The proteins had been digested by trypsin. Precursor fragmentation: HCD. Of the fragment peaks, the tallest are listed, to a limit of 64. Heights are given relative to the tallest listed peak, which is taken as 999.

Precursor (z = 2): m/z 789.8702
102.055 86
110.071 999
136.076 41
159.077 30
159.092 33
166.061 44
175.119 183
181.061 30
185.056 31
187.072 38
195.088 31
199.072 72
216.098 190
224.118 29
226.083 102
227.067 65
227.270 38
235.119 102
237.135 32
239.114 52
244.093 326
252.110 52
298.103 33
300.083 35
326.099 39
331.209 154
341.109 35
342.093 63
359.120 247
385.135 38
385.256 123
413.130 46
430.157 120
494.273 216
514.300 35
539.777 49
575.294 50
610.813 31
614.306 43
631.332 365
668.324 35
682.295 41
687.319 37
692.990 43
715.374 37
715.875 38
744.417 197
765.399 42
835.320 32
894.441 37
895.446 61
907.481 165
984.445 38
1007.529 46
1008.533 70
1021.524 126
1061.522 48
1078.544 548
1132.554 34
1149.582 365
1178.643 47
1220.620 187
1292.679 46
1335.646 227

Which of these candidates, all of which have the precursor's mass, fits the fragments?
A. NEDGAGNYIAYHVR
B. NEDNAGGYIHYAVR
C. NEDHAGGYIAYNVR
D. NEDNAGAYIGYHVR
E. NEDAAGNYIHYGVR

E. Matches (b and y ions) = 7 for A, 7 for B, 7 for C, 11 for D and 19 for E.

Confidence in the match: 99%
Matched peaks:
y1 175.119
y3 331.209
y4 494.273
y5 631.332
y6 744.417
y7 907.481
y8 1021.524
y9 1078.544
y9^2 539.777
y10 1149.582
y10^2 575.294
y11 1220.620
y11^2 610.813
y12 1335.646
y12^2 668.324
b2 244.093
b3 359.120
b4 430.157
b8 835.320
y5-17 614.306
y9-17 1061.522
y10-17 1132.554
b2-18 226.083
b2-17 227.067
b3-18 341.109
b3-17 342.093
b4-17 413.130
a2 216.098
int(DA-28) 159.077
int(DA) 187.072
E immonium 102.055
H immonium 110.071
Y immonium 136.076